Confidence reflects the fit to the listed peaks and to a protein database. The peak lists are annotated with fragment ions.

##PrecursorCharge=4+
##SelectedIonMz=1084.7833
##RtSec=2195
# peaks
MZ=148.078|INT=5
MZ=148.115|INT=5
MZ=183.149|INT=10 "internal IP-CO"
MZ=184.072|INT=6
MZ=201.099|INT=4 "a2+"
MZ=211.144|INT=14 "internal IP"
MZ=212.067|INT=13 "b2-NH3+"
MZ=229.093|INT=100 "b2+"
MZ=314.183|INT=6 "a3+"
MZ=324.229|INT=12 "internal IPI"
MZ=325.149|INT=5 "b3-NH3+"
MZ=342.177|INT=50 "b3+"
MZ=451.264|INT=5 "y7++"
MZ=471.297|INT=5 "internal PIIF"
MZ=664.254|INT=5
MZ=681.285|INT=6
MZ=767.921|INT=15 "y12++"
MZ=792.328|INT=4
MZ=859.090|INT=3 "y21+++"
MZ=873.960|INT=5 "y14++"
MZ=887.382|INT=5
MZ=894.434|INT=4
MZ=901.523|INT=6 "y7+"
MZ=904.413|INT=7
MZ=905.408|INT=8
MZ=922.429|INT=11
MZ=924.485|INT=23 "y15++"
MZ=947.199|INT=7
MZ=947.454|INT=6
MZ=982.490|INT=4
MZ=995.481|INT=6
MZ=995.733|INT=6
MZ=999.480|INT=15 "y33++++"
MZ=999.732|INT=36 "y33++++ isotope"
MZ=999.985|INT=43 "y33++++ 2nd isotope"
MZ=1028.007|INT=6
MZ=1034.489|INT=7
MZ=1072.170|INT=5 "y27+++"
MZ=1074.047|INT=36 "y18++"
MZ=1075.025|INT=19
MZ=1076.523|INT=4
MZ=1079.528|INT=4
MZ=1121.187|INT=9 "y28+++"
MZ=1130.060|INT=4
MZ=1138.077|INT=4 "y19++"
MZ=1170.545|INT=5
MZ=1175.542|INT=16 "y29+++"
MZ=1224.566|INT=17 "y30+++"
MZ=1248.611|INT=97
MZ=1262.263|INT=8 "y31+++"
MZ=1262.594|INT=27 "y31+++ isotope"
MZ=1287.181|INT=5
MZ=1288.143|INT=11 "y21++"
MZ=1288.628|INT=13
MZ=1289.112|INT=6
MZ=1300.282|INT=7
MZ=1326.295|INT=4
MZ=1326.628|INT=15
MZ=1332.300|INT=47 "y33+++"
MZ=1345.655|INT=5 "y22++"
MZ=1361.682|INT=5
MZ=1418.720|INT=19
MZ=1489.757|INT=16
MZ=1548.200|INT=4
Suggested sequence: NNIPIIFYFNGTHDDYHQPSDTPDKINYDLLENRTR (fairly high)
Modifications: none
Chemical formula: C193H283N53O62
Monoisotopic mass: 4335.0621 Da
Precursor error: +9.7 ppm
Intensity explained: 62%
Bonds covered: 15 of 35
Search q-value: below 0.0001
Protein's organism: Cellulophaga lytica
Probable second peptide in the scan: STTNNYAGIPDEFAQLETAK (2+, m/z 1085.52): b6+ 681.285, b9+ 922.429, y11+ 1248.611, y13+ 1418.720, y14+ 1489.757

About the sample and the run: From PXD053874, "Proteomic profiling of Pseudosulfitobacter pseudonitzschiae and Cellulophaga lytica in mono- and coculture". Organisms in this study: Cellulophaga lytica and Pseudosulfitobacter pseudonitzschiae. The sample: material: cells from agar colonies; medium: RMAR agar (1.2% agar). The digestion used trypsin. Acquisition details: instrument Orbitrap Exploris 480, fragmentation HCD.